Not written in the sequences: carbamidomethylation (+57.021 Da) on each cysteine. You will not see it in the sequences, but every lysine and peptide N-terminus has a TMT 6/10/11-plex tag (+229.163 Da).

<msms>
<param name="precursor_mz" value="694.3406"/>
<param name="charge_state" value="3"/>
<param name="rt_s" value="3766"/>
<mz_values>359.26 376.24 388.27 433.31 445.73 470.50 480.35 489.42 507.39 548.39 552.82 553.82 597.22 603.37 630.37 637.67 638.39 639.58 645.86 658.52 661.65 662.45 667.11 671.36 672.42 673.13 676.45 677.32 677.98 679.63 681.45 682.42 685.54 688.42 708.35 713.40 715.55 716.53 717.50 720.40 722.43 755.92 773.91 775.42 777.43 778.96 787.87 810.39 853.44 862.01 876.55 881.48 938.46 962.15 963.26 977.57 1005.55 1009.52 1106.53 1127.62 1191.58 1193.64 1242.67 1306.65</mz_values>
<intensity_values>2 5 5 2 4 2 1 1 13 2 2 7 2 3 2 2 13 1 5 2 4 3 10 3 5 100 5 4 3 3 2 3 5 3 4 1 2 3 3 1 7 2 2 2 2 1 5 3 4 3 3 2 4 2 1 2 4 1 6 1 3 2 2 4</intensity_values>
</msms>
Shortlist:
1. DVM[Oxidation]EGVTVDDHMMK, 99%
Modifications: oxidation on M3; Formula: C81[13C]8H147N19[15N]2O29S3; Precursor mass error: -2.2 ppm; Precursor neutral mass: 2080.000 Da; Order not shown by the fragments: D1-E4
Explained peaks:
376.24  y1
388.27  y4++
445.73  y5++
507.39  y2
552.82  y7++
603.37  y8++
638.39  y3
639.58  y3 M+1
672.42  y10-H2O++
673.13  y10-NH3++
681.45  y10++
720.40  b4
722.43  b11++
775.42  y4
777.43  b5
787.87  b12++
853.44  b13++
876.55  b6
1005.55  y6
1191.58  b9
1306.65  b10

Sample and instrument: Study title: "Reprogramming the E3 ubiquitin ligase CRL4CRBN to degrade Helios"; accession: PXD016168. Sample organism: Homo sapiens. The peptides result from digestion with trypsin. Tandem mass spectra were obtained on Orbitrap Fusion Lumos by means of CID fragmentation. Fragment masses are of low resolution, good to about 0.5 m/z.